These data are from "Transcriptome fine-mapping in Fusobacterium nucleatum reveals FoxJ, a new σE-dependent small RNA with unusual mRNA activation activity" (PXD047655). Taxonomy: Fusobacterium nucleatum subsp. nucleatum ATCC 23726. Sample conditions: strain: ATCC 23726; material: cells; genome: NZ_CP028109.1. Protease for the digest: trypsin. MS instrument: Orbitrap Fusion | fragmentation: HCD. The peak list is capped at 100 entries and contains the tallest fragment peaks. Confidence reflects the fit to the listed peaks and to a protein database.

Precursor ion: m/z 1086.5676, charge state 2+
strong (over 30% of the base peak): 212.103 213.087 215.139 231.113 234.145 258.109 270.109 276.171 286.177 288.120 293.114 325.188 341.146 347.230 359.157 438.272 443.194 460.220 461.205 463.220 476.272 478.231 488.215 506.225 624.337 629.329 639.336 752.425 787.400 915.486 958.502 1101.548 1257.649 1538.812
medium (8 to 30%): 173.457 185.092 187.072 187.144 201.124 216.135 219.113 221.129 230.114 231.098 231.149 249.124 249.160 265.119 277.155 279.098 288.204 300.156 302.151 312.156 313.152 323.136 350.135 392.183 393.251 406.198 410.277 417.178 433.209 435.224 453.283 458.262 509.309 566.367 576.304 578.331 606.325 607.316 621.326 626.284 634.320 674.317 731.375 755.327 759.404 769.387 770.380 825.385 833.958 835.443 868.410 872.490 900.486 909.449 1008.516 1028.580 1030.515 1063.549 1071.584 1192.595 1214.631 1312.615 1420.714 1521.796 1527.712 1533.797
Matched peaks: 187.072 [GE internal], 201.124 [LS internal], 212.103 [PN internal], 213.087 [ET-18 internal], 216.135 [y2-18], 221.129 [TF-28 internal], 230.114 [a3], 231.098 [ET internal], 231.113 [TF-18 internal], 234.145 [y2], 249.124 [TF internal], 249.160 [YL-28 internal], 258.109 [b3], 265.119 [YE-28 internal], 270.109 [GET-18 internal], 276.171 [FK internal], 277.155 [YL internal], 279.098 [DY internal], 288.120 [GET internal], 293.114 [YE internal], 300.156 [IAD internal], 325.188 [PNL internal], 341.146 [b4-18], 347.230 [y3], 350.135 [ADY internal], 359.157 [b4], 392.183 [DYL internal], 406.198 [LYE internal], 438.272 [PNLI internal], 453.283 [KPNL internal], 458.262 [y4-18], 463.220 [IADY internal], 476.272 [y4], 478.231 [a5], 488.215 [b5-18], 506.225 [b5], 509.309 [PNLIA internal], 606.325 [a6], 621.326 [y5-18], 624.337 [PNLIAD internal], 629.329 [b12^2+], 634.320 [b6], 639.336 [y5], 731.375 [b7], 752.425 [y6], 833.958 [y14^2+], 915.486 [y7], 958.502 [b9], 1030.515 [y8], 1071.584 [b10], 1101.548 [y9], 1214.631 [y10], 1257.649 [b12], 1420.714 [b13], 1521.796 [y13-17], 1533.797 [b14], 1538.812 [y13]
Leading candidate: AGETFKPNLIADYLYELSK
Posterior probability: 99%
Other candidates: -
Modifications: none
Monoisotopic mass: 2171.1150 Da
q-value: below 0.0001
Protein match: Arginine--tRNA ligase (argS, Q8RG14)
Residues: 503-521
Neutral mass: 2171.121 Da